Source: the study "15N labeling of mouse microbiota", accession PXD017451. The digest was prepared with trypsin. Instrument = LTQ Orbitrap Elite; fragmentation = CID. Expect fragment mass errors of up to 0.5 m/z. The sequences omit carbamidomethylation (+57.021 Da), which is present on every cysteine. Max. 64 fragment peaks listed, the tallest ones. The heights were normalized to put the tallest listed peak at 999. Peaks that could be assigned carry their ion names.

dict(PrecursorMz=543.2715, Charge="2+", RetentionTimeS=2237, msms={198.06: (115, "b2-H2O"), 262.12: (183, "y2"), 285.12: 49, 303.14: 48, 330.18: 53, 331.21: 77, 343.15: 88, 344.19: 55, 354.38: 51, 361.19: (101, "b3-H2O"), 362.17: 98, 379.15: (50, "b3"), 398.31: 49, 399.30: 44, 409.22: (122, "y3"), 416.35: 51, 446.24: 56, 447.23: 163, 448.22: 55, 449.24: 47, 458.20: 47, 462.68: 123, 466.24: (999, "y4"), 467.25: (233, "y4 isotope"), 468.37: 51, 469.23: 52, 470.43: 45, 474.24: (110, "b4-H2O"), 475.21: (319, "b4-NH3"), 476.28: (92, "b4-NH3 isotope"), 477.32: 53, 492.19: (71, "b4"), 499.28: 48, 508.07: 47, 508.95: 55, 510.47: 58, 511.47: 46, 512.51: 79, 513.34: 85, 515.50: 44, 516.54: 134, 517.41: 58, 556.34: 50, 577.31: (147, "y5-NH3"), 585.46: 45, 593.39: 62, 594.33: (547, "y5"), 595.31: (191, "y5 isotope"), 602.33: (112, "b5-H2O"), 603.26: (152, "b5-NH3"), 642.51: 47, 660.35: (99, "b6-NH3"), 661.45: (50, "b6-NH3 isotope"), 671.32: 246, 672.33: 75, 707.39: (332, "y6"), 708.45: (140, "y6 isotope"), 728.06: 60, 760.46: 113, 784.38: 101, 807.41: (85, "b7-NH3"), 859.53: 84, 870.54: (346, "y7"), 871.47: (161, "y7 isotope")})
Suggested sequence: QSYLQGFSR 99%
Chemical formula: C48H72N14O15; Monoisotopic mass: 1084.5302 Da; Matched intensity: 62%; Cleavages seen: 6 of 8; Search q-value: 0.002; Precursor neutral mass: 1084.528 Da; Order not fixed by the main ion series: Q1-S2, S8-R9